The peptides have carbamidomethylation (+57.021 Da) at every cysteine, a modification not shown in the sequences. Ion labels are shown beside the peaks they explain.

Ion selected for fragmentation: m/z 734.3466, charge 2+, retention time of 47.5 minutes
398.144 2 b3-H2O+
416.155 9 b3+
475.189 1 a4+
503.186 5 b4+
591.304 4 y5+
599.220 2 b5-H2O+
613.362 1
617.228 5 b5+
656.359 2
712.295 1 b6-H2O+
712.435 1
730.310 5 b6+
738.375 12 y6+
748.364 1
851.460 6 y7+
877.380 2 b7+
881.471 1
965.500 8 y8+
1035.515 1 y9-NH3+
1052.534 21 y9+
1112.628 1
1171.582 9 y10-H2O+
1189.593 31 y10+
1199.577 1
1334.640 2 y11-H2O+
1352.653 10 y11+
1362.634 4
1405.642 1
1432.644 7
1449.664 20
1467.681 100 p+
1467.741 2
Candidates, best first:
1) DYHSNLFSESIR: high
Modifications: none
Calculated monoisotopic mass: 1466.6790 Da
Precursor error: -0.2 ppm
Cleavages seen: 7 of 11
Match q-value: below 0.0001
Residues the ladder does not order: S8-R12

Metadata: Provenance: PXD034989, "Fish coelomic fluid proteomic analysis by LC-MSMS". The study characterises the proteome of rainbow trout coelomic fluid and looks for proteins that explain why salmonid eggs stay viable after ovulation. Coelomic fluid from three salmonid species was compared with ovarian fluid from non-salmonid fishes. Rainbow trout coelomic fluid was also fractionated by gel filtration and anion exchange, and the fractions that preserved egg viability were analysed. Proteins were subjected to digestion with trypsin. The mass spectrometer was timsTOF Pro.